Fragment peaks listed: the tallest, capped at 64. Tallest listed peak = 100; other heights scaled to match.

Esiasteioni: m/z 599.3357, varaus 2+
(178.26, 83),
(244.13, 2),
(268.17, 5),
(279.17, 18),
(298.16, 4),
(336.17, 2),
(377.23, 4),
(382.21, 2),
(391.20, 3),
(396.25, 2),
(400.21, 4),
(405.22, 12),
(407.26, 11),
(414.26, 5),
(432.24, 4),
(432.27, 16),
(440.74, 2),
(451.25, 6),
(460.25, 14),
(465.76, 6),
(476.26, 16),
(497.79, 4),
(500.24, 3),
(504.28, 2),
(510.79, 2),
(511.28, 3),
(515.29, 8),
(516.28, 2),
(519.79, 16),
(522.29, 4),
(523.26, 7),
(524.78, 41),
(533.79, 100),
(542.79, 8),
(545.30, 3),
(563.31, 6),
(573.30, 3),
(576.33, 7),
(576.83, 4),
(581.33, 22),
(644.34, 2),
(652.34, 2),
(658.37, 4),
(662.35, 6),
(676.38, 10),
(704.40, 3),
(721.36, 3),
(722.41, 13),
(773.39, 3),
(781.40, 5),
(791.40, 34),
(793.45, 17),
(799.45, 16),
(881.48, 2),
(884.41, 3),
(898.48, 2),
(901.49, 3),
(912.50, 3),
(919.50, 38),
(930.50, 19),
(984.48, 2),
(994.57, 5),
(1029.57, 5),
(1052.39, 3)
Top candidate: PAVHASLDKFL [99%]
Mods: none
Elemental formula: C56H88N14O15
Mass error: +1.2 ppm
Share of listed intensity explained: 60%
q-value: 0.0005
Precursor neutral mass: 1196.657 Da
Order not fixed by the main ion series: P1-A2, S6-L7
Matched peaks: 279.17 y2, 407.26 y3, 522.29 y4, 722.41 y6, 793.45 y7, 930.50 y8, 465.76 y8++, 1029.57 y9, 515.29 y9++, 268.17 b3, 405.22 b4, 476.26 b5, 676.38 b7, 791.40 b8, 919.50 b9, 460.25 b9++, 533.79 b10++, 504.28 y4-H2O, 704.40 y6-H2O, 912.50 y8-H2O, 658.37 b7-H2O, 773.39 b8-H2O, 901.49 b9-H2O, 451.25 b9-H2O++, 524.78 b10-H2O++, 377.23 a4, 244.13 int(DK), 391.20 int(DKF)

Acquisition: Organism(s): Homo sapiens. Experimental condition: material: brain tumor tissue; clinical group: medulloblastoma; extract: HLA class I immunoprecipitation (W6/32). Was there a digestion step? No, the peptides were measured without protease treatment. Fragment spectra were generated by CID and measured on Orbitrap Fusion Lumos.